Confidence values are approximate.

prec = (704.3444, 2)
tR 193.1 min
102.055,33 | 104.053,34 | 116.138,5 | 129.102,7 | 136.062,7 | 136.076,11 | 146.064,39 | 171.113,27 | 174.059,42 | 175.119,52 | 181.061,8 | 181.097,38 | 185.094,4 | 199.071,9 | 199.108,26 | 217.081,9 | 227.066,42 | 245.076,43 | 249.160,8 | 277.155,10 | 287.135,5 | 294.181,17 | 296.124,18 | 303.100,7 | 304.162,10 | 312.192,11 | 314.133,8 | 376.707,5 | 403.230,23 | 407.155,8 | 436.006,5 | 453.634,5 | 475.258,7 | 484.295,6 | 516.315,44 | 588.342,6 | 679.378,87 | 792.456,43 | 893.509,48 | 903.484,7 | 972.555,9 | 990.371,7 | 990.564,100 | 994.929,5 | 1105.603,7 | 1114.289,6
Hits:
1. (ac)-MEDPTLYIVER (99%)
PTMs: acetylation on the N-terminus
Calculated mass: 1406.6752 Da
Protein: Caveolae-associated protein 1 (CAVIN1, Q6NZI2)
Observed mass: 1406.674 Da
Residues the ladder does not order: none
Ion assignments:
175.119 y1
304.162 y2
403.230 y3
516.315 y4
679.378 y5
792.456 y6
893.509 y7
990.564 y8
174.059 b1
303.100 b2
287.135 y2-NH3
972.555 y8-H2O
146.064 a1
171.113 PT-CO internal
181.097 PT-H2O internal
199.108 PT internal
217.081 ED-CO internal
227.066 ED-H2O internal
245.076 ED internal
249.160 LY-CO internal
277.155 LY internal
294.181 PTL-H2O internal
296.124 DPT-H2O internal
312.192 PTL internal
314.133 DPT internal
475.258 PTLY internal
588.342 PTLYI internal
102.055 E immonium
104.053 M immonium
136.076 Y immonium

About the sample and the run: Sample: Homo sapiens. Sample conditions: strain: primary human umbilical vein endothelial cells (HUVEC); material: cells; extract: nuclear protein fraction; treatment: untreated control; method: Q Exactive, data-dependent label-free. The protease here was trypsin. Fragmentation method: HCD.